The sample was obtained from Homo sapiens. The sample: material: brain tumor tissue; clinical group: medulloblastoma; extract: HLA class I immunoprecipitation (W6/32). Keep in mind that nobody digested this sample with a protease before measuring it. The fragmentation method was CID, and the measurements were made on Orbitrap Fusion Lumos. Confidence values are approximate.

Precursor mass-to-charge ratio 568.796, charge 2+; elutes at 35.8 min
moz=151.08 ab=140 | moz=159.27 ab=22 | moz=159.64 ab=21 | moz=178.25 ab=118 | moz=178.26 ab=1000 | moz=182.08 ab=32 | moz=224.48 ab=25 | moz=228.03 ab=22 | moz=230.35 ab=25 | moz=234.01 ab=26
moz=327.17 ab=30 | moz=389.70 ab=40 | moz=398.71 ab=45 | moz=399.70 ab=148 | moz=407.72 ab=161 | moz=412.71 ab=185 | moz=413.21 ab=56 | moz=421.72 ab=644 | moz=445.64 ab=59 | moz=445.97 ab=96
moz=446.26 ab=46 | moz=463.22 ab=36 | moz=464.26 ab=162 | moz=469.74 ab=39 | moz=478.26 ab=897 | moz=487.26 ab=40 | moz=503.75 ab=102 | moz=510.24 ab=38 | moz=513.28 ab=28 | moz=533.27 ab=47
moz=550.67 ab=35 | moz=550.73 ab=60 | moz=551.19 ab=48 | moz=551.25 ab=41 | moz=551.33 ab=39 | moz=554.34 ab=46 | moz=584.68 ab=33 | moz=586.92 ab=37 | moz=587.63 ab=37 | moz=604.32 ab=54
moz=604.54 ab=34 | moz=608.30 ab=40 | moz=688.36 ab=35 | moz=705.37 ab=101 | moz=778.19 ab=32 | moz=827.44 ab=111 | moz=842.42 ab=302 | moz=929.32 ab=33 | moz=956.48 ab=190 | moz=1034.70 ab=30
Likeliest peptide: NRLGYTHLY (good)
PTMs: none | Calculated mass: 1135.5774 Da | Explained intensity: 41% | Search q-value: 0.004 | Protein match: Dolichyl-diphosphooligosaccharide--protein glycosyltransferase 48 kDa subunit (DDOST, P39656) | Taxon: Homo sapiens | Observed mass: 1135.577 Da | Stretches of unproven order: N1-Y5
Annotation: 182.08 y1, 412.71 b7-H2O^2, 421.72 b7^2, 469.74 b8-NH3^2, 478.26 b8^2, 533.27 y4, 604.32 b5, 705.37 b6, 842.42 b7